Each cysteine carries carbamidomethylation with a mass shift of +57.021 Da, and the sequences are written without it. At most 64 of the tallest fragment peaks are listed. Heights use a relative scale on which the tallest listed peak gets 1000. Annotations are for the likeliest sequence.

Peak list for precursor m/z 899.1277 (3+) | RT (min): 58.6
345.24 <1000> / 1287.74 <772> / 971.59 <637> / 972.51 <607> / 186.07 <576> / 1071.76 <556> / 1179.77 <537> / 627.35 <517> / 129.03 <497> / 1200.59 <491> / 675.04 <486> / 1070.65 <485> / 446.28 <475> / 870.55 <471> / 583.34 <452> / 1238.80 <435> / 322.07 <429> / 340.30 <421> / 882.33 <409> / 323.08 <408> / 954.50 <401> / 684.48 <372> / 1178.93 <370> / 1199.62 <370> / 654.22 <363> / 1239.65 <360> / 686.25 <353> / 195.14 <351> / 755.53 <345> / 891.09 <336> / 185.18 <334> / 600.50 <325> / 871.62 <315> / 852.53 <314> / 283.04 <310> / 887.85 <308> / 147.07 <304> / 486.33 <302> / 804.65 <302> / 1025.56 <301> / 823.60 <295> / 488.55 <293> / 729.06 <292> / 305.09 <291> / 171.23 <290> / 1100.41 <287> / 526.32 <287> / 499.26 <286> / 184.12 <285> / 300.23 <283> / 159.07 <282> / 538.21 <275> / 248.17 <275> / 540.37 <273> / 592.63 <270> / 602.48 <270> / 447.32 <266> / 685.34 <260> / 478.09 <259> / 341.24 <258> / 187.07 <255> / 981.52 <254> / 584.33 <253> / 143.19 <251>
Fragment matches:
m/z 147.07: y1
m/z 248.17: y2
m/z 345.24: y3
m/z 446.28: y4
m/z 583.34: y5
m/z 684.48: y6
m/z 870.55: y7
m/z 971.59: y8
m/z 1070.65: y9
m/z 1199.62: y10
m/z 600.50: y10 2+
m/z 729.06: y13 2+
m/z 1178.93: y23 2+
m/z 340.30: b3
m/z 654.22: b7
m/z 954.50: b10
m/z 478.09: b10 2+
m/z 1025.56: b11
m/z 538.21: b6-NH3
m/z 184.12: a2
m/z 486.33: y13 3+ or y8 2+
m/z 159.07: W immonium
Plausible peptides:
- NPQGTGVGKDAITSGLEVTWTHTPTK | 99%
Mods: none
Theoretical neutral mass: 2694.3613 Da
Error: -0.0 ppm
Taxon: Mycolicibacterium smegmatis
Precursor neutral mass: 2694.361 Da

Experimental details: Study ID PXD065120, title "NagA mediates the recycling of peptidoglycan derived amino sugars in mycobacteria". Sample from Mycolicibacterium smegmatis. Sample details: material: whole cells; medium: Middlebrook 7H9; time: mid-exponential phase (OD600 0.8); genotype: wild type. Peptides were produced with trypsin as the protease. These spectra were measured on Orbitrap Fusion. The fragment scans are low resolution (about ±0.5 m/z).